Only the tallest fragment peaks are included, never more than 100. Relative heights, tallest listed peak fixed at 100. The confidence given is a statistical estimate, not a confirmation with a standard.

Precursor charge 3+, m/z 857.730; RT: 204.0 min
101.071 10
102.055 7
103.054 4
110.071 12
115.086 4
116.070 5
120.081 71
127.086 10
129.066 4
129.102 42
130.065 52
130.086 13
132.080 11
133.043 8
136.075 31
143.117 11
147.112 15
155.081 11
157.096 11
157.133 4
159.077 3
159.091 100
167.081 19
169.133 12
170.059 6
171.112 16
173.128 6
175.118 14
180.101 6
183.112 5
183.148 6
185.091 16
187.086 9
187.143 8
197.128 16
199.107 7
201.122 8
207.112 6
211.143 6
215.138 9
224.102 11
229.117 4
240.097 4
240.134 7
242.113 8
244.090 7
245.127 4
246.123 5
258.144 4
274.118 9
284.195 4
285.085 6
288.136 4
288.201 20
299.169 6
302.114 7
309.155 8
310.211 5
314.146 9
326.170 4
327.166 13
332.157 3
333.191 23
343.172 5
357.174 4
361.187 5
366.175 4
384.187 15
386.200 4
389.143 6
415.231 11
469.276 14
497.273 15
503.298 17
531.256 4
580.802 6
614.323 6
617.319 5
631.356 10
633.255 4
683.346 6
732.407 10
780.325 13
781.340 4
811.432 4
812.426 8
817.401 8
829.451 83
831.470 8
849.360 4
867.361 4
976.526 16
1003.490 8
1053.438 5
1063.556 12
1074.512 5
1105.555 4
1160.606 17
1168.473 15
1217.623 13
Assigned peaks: 147.112 -> y1; 333.191 -> y2; 503.298 -> y4; 631.356 -> y5; 732.407 -> y6; 829.451 -> y7; 415.231 -> y7^2; 976.526 -> y8; 1063.556 -> y9; 1160.606 -> y10; 580.802 -> y10^2; 1217.623 -> y11; 258.144 -> b2; 386.200 -> b3; 633.255 -> b5; 780.325 -> b6; 867.361 -> b7; 1053.438 -> b8; 1168.473 -> b9; 129.102 -> y1-H2O; 130.086 -> y1-NH3; 614.323 -> y5-NH3; 811.432 -> y7-H2O; 812.426 -> y7-NH3; 240.134 -> b2-H2O; 185.091 -> b3-NH3^2; 849.360 -> b7-H2O; 127.086 -> internal GP-CO; 143.117 -> internal GI-CO; 155.081 -> internal GP; 171.112 -> internal GI; 199.107 -> internal PT; 224.102 -> internal GPS-H2O; 242.113 -> internal GPS; 245.127 -> internal FP; 246.123 -> internal SW-CO; 274.118 -> internal SW; 299.169 -> internal QGI; 302.114 -> internal WD; 309.155 -> internal PTQ-H2O; 314.146 -> internal PSF-H2O; 327.166 -> internal PTQ; 332.157 -> internal PSF; 384.187 -> internal PTQG; 389.143 -> internal SWD; 497.273 -> internal PTQGI; 683.346 -> internal PTQGIW; 101.071 -> Q immonium; 102.055 -> E immonium; 120.081 -> F immonium; 133.043 -> C(cam) immonium; 159.091 -> W immonium
Best hit: KEQC(+57.02)SFSWDWGPSFPTQGIWK (very strong, 99%)
PTMs: carbamidomethylation on C4; Formula: C120H163N29O33S; Protein: Beta-mannosidase (MANBA, O00462); Taxon: Homo sapiens; Neutral mass: 2570.168 Da; Order not shown by the fragments: K1-E2, C4-S5, G18-I19

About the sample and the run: The sample under study is from Homo sapiens. Experimental condition: strain: ZR-75-1; material: cultured breast cancer cells; health: breast carcinoma cell line; method: label-free LC-MS/MS, Q Exactive. The proteins underwent trypsin digestion. Precursors were fragmented using HCD.